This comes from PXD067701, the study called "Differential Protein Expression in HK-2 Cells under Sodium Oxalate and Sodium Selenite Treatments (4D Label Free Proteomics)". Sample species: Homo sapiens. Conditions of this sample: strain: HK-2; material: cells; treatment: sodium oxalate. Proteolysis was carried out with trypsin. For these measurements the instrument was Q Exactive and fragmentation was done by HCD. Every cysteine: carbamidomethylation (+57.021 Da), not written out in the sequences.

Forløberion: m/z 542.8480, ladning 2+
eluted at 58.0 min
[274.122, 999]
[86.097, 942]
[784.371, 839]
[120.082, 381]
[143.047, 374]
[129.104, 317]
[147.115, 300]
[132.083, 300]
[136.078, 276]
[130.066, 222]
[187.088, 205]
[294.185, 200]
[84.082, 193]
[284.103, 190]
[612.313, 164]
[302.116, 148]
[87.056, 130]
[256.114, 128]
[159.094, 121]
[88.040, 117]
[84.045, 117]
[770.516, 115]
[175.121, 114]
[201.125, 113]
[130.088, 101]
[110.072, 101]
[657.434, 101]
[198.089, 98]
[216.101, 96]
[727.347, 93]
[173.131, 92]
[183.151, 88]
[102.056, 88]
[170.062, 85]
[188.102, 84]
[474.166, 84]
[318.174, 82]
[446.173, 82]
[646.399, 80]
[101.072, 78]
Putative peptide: NTVIILIGNK
Confidence: moderate
Annotation:
84.082  imm K-NH3
86.097  imm L/I
87.056  a1
129.104  y1-H2O
130.088  y1-NH3
147.115  y1
188.102  a2
198.089  b2-H2O
216.101  b2
318.174  y3
657.434  y6
770.516  y7